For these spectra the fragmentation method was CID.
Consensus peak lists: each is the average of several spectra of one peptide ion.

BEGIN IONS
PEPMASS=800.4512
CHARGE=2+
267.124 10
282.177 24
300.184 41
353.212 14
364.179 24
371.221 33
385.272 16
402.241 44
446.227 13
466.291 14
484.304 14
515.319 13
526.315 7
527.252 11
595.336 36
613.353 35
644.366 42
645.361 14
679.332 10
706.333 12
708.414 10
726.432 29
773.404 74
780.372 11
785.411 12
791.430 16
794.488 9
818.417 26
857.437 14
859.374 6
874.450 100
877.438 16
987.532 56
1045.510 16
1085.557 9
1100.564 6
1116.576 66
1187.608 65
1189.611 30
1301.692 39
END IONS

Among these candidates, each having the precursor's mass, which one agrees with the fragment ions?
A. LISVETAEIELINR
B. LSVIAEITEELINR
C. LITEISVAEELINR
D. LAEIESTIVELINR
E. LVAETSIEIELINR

Best fit: B
Per candidate, the matched b and y ions number 5 for A, 13 for B, 5 for C, 6 for D and 4 for E.

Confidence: very high
Labelled peaks: [(282.177, "b3-H2O"), (300.184, "b3"), (371.221, "internal-SVIA"), (402.241, "y3"), (466.291, "b5-H2O"), (484.304, "b5"), (515.319, "y4"), (595.336, "b6-H2O"), (613.353, "b6"), (644.366, "y5"), (645.361, "y5 isotope"), (708.414, "b7-H2O"), (726.432, "b7"), (773.404, "y6"), (791.430, "precursor-H2O 2+"), (857.437, "y7-NH3"), (874.450, "y7"), (987.532, "y8"), (1085.557, "b10"), (1116.576, "y9"), (1187.608, "y10")]